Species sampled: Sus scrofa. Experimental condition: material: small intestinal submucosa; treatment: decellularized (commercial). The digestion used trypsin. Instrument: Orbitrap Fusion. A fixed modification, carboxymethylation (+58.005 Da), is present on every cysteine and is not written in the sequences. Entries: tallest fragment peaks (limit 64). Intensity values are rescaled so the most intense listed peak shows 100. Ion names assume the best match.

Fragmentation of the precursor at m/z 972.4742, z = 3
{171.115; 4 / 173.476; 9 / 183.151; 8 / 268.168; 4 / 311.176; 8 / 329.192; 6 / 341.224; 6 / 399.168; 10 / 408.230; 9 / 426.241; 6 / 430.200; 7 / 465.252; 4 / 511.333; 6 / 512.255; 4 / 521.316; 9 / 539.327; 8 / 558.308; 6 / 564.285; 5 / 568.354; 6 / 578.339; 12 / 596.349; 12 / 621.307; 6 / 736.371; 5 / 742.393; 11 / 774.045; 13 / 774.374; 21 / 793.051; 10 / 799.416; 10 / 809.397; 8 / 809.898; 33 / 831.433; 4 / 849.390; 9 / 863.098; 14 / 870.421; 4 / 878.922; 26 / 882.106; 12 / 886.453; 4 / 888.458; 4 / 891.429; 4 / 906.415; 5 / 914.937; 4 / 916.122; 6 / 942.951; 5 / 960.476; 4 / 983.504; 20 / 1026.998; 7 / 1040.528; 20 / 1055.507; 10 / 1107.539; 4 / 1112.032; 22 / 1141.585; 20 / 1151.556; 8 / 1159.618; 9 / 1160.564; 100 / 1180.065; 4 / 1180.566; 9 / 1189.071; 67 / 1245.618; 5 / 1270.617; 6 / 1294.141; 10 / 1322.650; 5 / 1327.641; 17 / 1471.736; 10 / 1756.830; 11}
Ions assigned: 558.31 = y6 | 742.39 = y8 | 799.42 = y9 | 886.45 = y10 | 983.50 = y11 | 1040.53 = y12 | 1141.59 = y13 | 1270.62 = y14 | 1327.64 = y15 | 1027.00 = y23^2+ | 1055.51 = y24^2+ | 1112.03 = y25^2+ | 1160.56 = y26^2+ | 1189.07 = y27^2+ | 1245.62 = y28^2+ | 1294.14 = y29^2+ | 1322.65 = y30^2+ | 882.11 = y30^3+ | 171.12 = b2 | 426.24 = b5 | 539.33 = b6 | 596.35 = b7 | 512.26 = y12-17^2+ | 1151.56 = y26-18^2+ | 1180.07 = y27-18^2+ | 1180.57 = y27-17^2+ | 311.18 = b4-18 | 408.23 = b5-18 | 521.32 = b6-18 | 578.34 = b7-18 | 511.33 = a6 | 568.35 = a7 | 268.17 = internal GPI | 430.20 = internal DKGE
Candidates:
  GLTGPIGPP(ox)GP(ox)AGAP(ox)GDKGETGPSGP(ox)AGPTGAR	70%